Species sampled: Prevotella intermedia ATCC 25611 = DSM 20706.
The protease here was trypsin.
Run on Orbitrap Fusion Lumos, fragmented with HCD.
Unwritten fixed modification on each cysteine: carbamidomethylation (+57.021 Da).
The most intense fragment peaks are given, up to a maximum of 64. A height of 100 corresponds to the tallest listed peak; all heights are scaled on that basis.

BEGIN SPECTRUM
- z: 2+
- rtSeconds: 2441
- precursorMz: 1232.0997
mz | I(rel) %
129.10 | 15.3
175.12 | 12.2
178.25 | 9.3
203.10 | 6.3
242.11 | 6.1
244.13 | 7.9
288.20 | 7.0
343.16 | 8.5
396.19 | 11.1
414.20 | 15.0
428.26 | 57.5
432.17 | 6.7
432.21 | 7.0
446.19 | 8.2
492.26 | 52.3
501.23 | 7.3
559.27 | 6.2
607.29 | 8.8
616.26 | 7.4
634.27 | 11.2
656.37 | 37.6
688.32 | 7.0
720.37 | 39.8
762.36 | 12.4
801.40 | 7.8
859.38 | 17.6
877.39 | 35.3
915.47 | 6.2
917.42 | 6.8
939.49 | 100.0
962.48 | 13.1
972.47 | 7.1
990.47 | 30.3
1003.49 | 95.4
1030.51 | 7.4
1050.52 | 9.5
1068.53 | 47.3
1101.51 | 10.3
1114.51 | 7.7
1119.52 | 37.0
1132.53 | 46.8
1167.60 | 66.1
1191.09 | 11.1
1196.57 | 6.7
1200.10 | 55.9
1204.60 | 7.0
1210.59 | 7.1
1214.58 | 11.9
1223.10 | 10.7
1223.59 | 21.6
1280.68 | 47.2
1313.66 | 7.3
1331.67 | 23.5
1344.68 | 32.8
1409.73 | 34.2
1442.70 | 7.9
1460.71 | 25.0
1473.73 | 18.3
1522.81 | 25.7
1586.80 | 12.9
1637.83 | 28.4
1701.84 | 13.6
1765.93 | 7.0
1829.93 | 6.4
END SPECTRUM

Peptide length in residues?
Residue count: 23.

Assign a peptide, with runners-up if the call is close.
TTGTASDKDLEIVEPADLDGM(+15.99)LR
Confidence in the match: secure, 99%
Also possible: nothing close

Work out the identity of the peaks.
- 175.12: y1
- 288.20: y2
- 492.26: y4
- 607.29: y5
- 720.37: y6
- 1003.49: y9
- 1132.53: y10
- 1344.68: y12
- 1473.73: y13
- 1586.80: y14
- 1701.84: y15
- 1829.93: y16
- 915.47: y16++
- 203.10: b2
- 432.21: b5
- 634.27: b7
- 762.36: b8
- 877.39: b9
- 990.47: b10
- 1119.52: b11
- 1331.67: b13
- 1460.71: b14
- 428.26: y4-CH4SO
- 656.37: y6-CH4SO
- 939.49: y9-CH4SO
- 1068.53: y10-CH4SO
- 1114.51: y10-H2O
- 1167.60: y11-CH4SO
- 1280.68: y12-CH4SO
- 1409.73: y13-CH4SO
- 1522.81: y14-CH4SO
- 1637.83: y15-CH4SO
- 1765.93: y16-CH4SO
- 242.11: b3-H2O
- 343.16: b4-H2O
- 414.20: b5-H2O
- 501.23: b6-H2O
- 616.26: b7-H2O
- 859.38: b9-H2O
- 972.47: b10-H2O
- 1101.51: b11-H2O
- 1214.58: b12-H2O
- 1313.66: b13-H2O
- 1442.70: b14-H2O
- 962.48: a10
- 1200.10: prec-CH4SO++
- 1223.10: prec-H2O++
- 1223.59: prec-NH3++
- 244.13: DK internal
- 446.19: SDKD internal

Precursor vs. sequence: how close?
We calculate m/z 1232.0996, so the error is +0.1 ppm.

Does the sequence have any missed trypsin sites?
Cleavage did not occur after K8; the total is 1.